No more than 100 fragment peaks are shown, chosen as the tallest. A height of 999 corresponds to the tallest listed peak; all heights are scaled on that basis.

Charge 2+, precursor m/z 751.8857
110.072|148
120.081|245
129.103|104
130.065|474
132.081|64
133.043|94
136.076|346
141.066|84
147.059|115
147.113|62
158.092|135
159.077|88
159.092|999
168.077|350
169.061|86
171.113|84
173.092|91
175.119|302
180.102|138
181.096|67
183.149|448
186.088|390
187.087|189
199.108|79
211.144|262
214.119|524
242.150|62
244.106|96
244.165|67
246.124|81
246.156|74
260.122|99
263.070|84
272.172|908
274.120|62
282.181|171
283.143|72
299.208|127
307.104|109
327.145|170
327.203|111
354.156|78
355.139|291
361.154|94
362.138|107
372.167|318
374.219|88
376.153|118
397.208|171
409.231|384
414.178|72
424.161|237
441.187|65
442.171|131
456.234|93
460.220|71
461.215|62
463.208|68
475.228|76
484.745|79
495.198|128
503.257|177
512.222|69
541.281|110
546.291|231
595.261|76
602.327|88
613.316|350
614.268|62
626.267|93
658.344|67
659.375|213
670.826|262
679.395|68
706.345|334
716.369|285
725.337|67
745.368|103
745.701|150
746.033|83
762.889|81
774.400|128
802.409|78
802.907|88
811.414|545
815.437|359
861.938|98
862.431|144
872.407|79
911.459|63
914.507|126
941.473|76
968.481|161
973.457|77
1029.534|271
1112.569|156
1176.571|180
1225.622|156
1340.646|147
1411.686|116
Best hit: GGVIM[+15.9949]DVVNVEQAR, probability 99%
Modifications: oxidation on M5 | Precursor error: +0.6 ppm | Intensity explained: 18% | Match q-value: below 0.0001 | Protein's organism: Ectocarpus siliculosus | Measured neutral mass: 1501.757 Da
Fragment annotation: 214.12 = b3 | 815.44 = y7 | 175.12 = y1 | 716.37 = y6 | 1029.53 = y9 | 1176.57 = y10 | 503.26 = y4 | 1112.57 = y10-CH4SO | 158.09 = y1-NH3 | 299.21 = a4 | 914.51 = y8 | 327.20 = b4 | 602.33 = y5 | 374.22 = y3 | 246.16 = y2

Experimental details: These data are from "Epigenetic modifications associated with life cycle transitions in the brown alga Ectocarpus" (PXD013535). The sample material stems from Ectocarpus siliculosus. Sample conditions: strain: Ec32; material: histones from isolated nuclei; extract: acid-extracted histones, SDS-PAGE gel band, protease digest. Proteins were proteolysed with trypsin. Spectra were acquired by HCD fragmentation; the instrument was Q Exactive HF-X.